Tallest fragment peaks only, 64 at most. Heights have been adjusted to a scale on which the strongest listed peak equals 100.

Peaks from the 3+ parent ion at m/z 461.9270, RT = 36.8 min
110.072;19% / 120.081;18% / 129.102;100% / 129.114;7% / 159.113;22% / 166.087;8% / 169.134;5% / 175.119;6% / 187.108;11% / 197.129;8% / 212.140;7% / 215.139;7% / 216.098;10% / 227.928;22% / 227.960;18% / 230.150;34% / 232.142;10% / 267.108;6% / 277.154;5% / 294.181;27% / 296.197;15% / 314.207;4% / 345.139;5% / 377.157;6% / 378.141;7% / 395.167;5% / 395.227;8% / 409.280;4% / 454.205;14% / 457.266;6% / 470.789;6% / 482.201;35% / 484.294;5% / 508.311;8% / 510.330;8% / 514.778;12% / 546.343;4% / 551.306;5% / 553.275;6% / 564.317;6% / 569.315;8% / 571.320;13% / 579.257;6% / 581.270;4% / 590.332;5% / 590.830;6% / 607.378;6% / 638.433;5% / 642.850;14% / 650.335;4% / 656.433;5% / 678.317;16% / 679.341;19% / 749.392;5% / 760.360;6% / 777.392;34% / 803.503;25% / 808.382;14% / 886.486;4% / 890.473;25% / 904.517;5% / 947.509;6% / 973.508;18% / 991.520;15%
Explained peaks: imm(H) 110.072, imm(F) 120.081, a2 159.113, y1 166.087, b2 187.108, y2-NH3 277.154, y2 294.181, int. PVV 296.197, int. VLT 314.207, int. SQE 345.139, int. QEH-H2O 377.157, int. QEH 395.167, y3 395.227, int. PVVL 409.280, y8++ 470.789, int. SQEH 482.201, y4 508.311, int. PVVLT 510.330, a5 553.275, b5 581.270, y10-H2O++ 590.332, y10-NH3++ 590.830, y5 607.378, y11++ 642.850, b6 678.317, a7 749.392, b7-NH3 760.360, b7 777.392, y7 803.503
Best match: VSQEHPVVLTKF - 0.99
Mods: none | Precursor mass error: +2.4 ppm | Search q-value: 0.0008

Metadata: Species in the dataset: Mus musculus and Heterocephalus glaber. The proteins underwent trypsin digestion. Fragmentation by HCD; spectra measured on Orbitrap Exploris 480.